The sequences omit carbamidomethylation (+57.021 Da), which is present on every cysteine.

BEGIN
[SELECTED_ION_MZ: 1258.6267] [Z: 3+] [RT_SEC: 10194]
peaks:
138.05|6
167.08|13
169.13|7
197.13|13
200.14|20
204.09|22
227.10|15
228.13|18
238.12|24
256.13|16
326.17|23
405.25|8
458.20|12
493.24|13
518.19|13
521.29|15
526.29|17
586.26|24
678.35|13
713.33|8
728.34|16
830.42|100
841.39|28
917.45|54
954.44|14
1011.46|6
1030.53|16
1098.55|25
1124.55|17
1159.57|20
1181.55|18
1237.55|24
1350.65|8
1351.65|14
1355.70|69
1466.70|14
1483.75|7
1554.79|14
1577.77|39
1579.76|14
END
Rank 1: NIPEPPPICYPWLPSAPSAMAQPVEISPPDSSLSK at M+1 (prob. 90%)
Modified residues: only the fixed ones
Molecular formula: C171H262N40O52S2
Calculated mass: 3771.8528 Da
Intensity explained: 74%
Bonds covered: 11 of 34
Species: Homo sapiens
Order not fixed by the main ion series: N1-I2, P3-Y10, P11-L13, P14-M20, P23-V24, P28-D30, S31-K35
Peak labels: {"y5": 521.29, "y8": 830.42, "y9": 917.45, "y10": 1030.53, "y11": 1159.57, "y13": 1355.70, "y13(2+)": 678.35, "y14": 1483.75, "y15": 1554.79, "y22(2+)": 1098.55, "b2": 228.13, "b10": 1181.55, "b13": 1577.77, "a2": 200.14, "int(PV-CO)": 169.13, "int(PV)": 197.13, "int(PE)": 227.10, "int(PSA-H2O)": 238.12, "int(PSA)": 256.13, "int(PVE)": 326.17, "int(PPPI)": 405.25, "int(PSAMA)": 458.20, "int(PVEIS)": 526.29, "int(PSAMAQ)": 586.26, "int(PPPICY)": 728.34}

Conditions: In terms of species, the sample is from Homo sapiens. The sample: method: strong cation exchange fractionation; extract: strong cation exchange peptide fraction; fraction: SCX fraction 3. Digestion was done with trypsin. Note that fragmentation was by HCD.